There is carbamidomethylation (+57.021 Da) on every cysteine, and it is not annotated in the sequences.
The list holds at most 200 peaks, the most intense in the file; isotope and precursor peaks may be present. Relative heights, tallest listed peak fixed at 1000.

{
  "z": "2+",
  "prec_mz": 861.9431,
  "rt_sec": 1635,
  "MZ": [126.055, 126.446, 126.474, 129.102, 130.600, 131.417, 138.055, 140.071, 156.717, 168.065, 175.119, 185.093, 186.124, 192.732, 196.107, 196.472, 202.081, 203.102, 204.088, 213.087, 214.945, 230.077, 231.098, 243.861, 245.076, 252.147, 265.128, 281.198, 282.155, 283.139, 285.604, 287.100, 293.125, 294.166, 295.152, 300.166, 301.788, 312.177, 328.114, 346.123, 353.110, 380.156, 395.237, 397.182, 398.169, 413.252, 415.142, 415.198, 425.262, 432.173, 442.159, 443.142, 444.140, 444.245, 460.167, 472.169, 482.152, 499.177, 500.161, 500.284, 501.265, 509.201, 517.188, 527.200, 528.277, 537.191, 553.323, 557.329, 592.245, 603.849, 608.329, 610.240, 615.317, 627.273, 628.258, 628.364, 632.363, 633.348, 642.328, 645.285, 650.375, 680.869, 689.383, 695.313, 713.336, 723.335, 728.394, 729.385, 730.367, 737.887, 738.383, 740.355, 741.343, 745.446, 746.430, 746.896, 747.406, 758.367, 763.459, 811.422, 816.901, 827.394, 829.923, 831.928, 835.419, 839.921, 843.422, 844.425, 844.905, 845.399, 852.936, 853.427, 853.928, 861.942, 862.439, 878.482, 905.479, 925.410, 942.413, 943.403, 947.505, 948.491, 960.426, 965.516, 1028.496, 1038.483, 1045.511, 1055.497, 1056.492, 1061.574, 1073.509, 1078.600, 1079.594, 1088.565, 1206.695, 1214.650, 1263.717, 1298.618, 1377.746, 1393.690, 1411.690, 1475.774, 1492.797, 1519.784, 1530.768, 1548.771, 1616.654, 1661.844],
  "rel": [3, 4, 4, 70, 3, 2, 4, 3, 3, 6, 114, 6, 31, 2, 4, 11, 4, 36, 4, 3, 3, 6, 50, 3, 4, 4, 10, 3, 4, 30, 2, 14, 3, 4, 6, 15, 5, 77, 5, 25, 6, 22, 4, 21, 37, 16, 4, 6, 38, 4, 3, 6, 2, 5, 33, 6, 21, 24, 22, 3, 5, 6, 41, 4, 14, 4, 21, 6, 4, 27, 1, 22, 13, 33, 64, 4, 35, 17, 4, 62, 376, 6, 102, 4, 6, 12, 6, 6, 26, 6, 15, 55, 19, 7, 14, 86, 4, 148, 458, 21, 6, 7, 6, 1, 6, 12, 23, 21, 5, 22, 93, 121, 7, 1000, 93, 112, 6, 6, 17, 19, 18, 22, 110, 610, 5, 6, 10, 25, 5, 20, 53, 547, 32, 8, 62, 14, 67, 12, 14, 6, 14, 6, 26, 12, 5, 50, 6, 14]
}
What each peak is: 175.12 [y1 +R]; 312.18 [y2 +H]; 425.26 [y3 +L]; 553.32 [y4 +Q]; 650.38 [y5 +P]; 763.46 [y6 +L]; 878.48 [y7 +D]; 965.52 [y8 +S]; 1078.60 [y9 +I]; 1206.70 [y10 +K]; 603.85 [y10^2]; 1263.72 [y11 +G]; 632.36 [y11^2]; 1377.75 [y12 +N]; 689.38 [y12^2]; 1492.80 [y13 +D]; 746.90 [y13^2]; 811.42 [y14^2 +E]; 231.10 [b2 +TE]; 346.12 [b3 +D]; 460.17 [b4 +N]; 517.19 [b5 +G]; 645.29 [b6 +K]; 758.37 [b7 +I]; 845.40 [b8 +S]; 960.43 [b9 +D]; 1073.51 [b10 +L]; 1298.62 [b12 +PQ]; 1548.77 [b14 +LH]; 294.17 [y2-18]; 295.15 [y2-17]; 633.35 [y5-17]; 746.43 [y6-17]; 947.51 [y8-18]; 948.49 [y8-17]; 1061.57 [y9-17]; 680.87 [y12-17^2]; 737.89 [y13-18^2]; 738.38 [y13-17^2]; 213.09 [b2-18]; 328.11 [b3-18]; 442.16 [b4-18]; 443.14 [b4-17]; 499.18 [b5-18]; 500.16 [b5-17]; 627.27 [b6-18]; 628.26 [b6-17]; 740.36 [b7-18]; 741.34 [b7-17]; 827.39 [b8-18]; 942.41 [b9-18]; 943.40 [b9-17]; 1055.50 [b10-18]; 1393.69 [b13-18]; 1530.77 [b14-18]; 203.10 [a2]; 432.17 [a4]; 1045.51 [a10]; 852.94 [precursor-18^2]; 853.43 [precursor-17^2]; 861.94 [precursor^2]; 186.12 [GK internal]; 202.08 [DN-28 internal]; 230.08 [DN internal]; 245.08 [ED internal]; 287.10 [DNG internal]; 300.17 [NGK internal]; 413.25 [NGKI internal]; 444.25 [KISD internal]; 853.93 [precursor-17^2 M+1]; 862.44 [precursor^2 M+1]; 1056.49 [b10-18 M+1]; 1079.59 [y9 M+1]
First choice: TEDNGKISDLPQLHR - 0.99
Theoretical neutral mass: 1721.8697 Da; Precursor mass error: +1.2 ppm; Explained intensity: 89%; Protein match: Cupin type-2 domain-containing protein (SMACR_03348, A0A8S8ZK08); Taxon: Sordaria macrospora; Observed mass: 1721.872 Da

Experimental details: Species of origin: Sordaria macrospora. enzyme=trypsin.